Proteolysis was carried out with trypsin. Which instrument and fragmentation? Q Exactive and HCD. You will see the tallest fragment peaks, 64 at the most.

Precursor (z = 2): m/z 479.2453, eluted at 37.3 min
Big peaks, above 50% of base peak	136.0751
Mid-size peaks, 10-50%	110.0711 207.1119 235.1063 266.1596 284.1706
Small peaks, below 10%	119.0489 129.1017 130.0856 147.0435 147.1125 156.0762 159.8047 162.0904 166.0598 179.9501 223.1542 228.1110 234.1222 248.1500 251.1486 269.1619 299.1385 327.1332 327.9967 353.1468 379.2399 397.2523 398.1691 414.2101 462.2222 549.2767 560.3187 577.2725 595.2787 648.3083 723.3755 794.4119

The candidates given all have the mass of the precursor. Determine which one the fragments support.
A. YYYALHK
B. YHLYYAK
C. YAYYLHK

Choice C (YAYYLHK). b and y ions that find a matching peak: 5 for A, 4 for B and 8 for C.

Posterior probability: 99%
Ion assignments:
* 110.0711 = imm(H)
* 129.1017 = y1-H2O
* 130.0856 = y1-NH3
* 136.0751 = imm(Y)
* 147.1125 = y1
* 207.1119 = a2
* 223.1542 = LH-CO internal
* 235.1063 = b2
* 251.1486 = LH internal
* 266.1596 = y2-H2O
* 284.1706 = y2
* 299.1385 = YY-CO internal
* 327.1332 = YY internal
* 397.2523 = y3
* 398.1691 = b3
* 414.2101 = YLH internal
* 560.3187 = y4
* 577.2725 = YYLH internal
* 723.3755 = y5
* 794.4119 = y6